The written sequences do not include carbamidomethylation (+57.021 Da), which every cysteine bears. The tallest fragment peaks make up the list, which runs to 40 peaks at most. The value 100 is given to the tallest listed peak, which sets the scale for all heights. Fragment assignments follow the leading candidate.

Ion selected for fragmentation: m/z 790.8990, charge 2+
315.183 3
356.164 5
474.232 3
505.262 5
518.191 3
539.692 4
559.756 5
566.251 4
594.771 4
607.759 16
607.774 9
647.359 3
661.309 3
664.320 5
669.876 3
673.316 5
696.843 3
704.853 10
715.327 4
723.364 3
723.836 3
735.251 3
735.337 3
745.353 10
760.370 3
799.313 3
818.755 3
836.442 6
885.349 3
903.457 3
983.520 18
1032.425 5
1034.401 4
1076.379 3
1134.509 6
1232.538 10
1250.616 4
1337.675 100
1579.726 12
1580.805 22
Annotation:
mz,ion
505.26,internal IDYL
704.85,y12²⁺
723.36,y6
745.35,b7
836.44,y7
983.52,y8
1337.68,y11
Candidate: TAAPQEFIDYLQGK [0.85]
Modified residues: none | Calculated mass: 1579.7882 Da | Intensity explained: 47% | Bond coverage: 5 of 13 | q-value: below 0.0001 | Termini: one end was not made by the enzyme | Residues whose order the peaks leave open: T1-A2, P4-E6, D9-K14

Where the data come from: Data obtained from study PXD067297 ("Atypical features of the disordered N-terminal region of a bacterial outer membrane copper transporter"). Taxon: Caulobacter vibrioides NA1000. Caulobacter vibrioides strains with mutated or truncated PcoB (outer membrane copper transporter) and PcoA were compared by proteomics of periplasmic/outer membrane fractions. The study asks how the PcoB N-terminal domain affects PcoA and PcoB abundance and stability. Experimental condition: strain: NA1000; medium: PYE. Digestion enzyme: trypsin. Spectra from timsTOF Pro.